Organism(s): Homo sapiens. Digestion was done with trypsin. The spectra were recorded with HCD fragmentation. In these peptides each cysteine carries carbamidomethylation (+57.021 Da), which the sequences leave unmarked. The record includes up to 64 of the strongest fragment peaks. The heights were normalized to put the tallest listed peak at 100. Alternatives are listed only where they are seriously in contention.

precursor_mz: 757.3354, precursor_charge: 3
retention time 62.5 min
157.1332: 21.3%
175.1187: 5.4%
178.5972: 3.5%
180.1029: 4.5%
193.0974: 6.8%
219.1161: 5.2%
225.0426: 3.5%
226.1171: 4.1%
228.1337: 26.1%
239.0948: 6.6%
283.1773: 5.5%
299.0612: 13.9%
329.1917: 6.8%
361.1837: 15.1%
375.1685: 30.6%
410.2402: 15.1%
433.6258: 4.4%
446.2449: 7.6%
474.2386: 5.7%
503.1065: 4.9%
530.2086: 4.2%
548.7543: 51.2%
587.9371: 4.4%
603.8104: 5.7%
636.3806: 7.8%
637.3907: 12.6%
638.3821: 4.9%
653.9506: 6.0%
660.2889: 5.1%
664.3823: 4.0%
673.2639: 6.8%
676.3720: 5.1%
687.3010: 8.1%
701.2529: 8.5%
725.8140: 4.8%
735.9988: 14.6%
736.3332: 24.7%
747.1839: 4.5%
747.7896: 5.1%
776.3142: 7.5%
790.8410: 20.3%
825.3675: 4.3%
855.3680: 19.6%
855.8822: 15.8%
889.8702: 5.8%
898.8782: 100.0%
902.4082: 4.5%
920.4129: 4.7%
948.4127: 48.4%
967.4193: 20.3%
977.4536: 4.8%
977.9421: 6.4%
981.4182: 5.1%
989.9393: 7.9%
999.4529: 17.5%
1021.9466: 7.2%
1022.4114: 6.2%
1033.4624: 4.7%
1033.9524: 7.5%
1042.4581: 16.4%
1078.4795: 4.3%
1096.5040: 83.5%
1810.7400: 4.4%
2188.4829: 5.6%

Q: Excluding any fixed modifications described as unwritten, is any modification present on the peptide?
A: Modified: yes (oxidation on M4).

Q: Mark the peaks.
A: 175.1187 = y1 +R, 361.1837 = y3 +GE, 687.3010 = y7, 902.4082 = y9 +SQ, 999.4529 = y10 +P, 1096.5040 = y11 +P, 548.7543 = y11(2+), 790.8410 = y15(2+), 855.3680 = y16(2+) +E, 898.8782 = y17(2+) +S, 948.4127 = y18(2+) +V, 1021.9466 = y19(2+) +M(+15.99), 1078.4795 = y20(2+) +L, 228.1337 = b3 +GGL, 375.1685 = b4 +M(+15.99), 474.2386 = b5 +V, 889.8702 = y17-H2O(2+), 410.2402 = b5-CH4SO, 446.2449 = a5, 735.9988 = p-CH4SO(3+), 736.3332 = p-CH4SO(3+) isotope

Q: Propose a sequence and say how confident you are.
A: GGLM(+15.99)VSEMESHPPSQGPGDGER (confidence 0.99)

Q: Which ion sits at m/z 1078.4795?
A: mz=1078.4795; ion=y20(2+); description=the last 20 residues (LMVSEMESHPPSQGPGDGER), charge 2+

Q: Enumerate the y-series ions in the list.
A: y1, y3, y7, y9, y10, y11, y15, y16, y17, y18, y19 and y20.

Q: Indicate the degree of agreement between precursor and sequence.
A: Taking 757.3319 as the calculated m/z, the error equals +4.6 ppm.

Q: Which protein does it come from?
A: Pre-mRNA-processing factor 40 homolog A (PRPF40A, O75400), residues 10 to 31.